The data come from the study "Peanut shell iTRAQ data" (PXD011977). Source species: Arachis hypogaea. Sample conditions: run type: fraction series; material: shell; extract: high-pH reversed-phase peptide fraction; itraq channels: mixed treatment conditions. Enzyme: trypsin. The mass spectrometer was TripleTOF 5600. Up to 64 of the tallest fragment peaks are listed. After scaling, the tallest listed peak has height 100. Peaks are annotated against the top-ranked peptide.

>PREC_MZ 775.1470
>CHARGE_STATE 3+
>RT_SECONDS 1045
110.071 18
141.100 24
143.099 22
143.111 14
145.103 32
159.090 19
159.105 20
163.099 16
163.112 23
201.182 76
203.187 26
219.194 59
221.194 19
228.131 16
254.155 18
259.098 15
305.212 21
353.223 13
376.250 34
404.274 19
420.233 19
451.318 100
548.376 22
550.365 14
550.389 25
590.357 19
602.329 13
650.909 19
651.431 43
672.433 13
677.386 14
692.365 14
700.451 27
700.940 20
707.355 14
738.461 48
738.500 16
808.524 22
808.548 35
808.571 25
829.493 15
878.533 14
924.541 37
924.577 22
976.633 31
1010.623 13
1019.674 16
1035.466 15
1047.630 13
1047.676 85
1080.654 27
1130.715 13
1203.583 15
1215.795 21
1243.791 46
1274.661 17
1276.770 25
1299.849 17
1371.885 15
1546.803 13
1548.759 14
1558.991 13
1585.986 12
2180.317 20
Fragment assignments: y1 +K(+304.21) (451.318), y2 +V (550.389), y3 +T (651.431), y4 +S (738.461), y5 +W (924.541), y7 +GV (1080.654), y8(2+) +V (590.357), y9 +P (1276.770), b1 +(+304.21)-A (376.250), b2 +K(+304.21) (808.548), b4 +PA (976.633), b5 +A (1047.676), b7 +PV (1243.791), b8(2+) +G (650.909), b9(2+) +V (700.451), b10 +W (1585.986), b12-H2O(2+) (878.533), a7 (1215.795), internal K(+304.21)PAA (672.433), imm. W (159.090), intact tag (305.212)
Suggested sequence: (+304.21)-AK(+304.21)PAAPVGVWSTVK(+304.21)
Chance of being right: 99%
Molecular formula: C87[13C]21H179N26[15N]3O26 | Calculated monoisotopic mass: 2322.4192 Da | Error: +0.0 ppm | Share of listed intensity explained: 45% | Measured neutral mass: 2322.419 Da